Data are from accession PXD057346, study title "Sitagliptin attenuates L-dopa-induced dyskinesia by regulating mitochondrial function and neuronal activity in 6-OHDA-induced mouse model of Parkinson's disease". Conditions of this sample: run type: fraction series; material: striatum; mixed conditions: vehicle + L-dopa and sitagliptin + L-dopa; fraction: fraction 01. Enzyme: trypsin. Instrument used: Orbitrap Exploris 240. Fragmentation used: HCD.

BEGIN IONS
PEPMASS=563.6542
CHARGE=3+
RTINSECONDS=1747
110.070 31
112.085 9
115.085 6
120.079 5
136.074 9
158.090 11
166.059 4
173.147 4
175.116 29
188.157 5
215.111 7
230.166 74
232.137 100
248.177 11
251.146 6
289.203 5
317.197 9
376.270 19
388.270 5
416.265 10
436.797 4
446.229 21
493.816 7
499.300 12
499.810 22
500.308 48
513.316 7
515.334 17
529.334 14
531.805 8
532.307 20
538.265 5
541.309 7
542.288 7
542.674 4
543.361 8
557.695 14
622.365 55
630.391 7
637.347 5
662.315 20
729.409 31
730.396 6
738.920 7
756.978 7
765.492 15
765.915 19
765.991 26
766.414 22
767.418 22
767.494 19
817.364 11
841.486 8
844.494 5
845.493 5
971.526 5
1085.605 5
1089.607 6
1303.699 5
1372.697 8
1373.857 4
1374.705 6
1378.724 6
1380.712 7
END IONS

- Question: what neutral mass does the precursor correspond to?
  A neutral mass of 1687.941 Da follows from (m/z − 1.00728) × 3.

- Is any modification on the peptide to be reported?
  Yes, it is modified: a TMT 6/10/11-plex tag on the N-terminus and a TMT 6/10/11-plex tag on K4.

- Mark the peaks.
  112.085 -> R-NH3 immonium, 158.090 -> y1-NH3, 175.116 -> y1, 215.111 -> y2-NH3, 230.166 -> tag ion, 232.137 -> y2, 289.203 -> a1, 317.197 -> b1, 388.270 -> a2, 416.265 -> b2, 436.797 -> b4++, 446.229 -> y4, 493.816 -> b6++, 515.334 -> b3, 529.334 -> b7++, 622.365 -> b9++, 637.347 -> y11++, 729.409 -> b11++, 817.364 -> y9

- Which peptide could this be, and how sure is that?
  (+229.16)-SVVK(+229.16)GGAADVDGR
Conf.: very strong

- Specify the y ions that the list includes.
  y1, y2, y4, y9 and y11.

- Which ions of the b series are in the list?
  b1, b2, b3, b4, b6, b7, b9 and b11.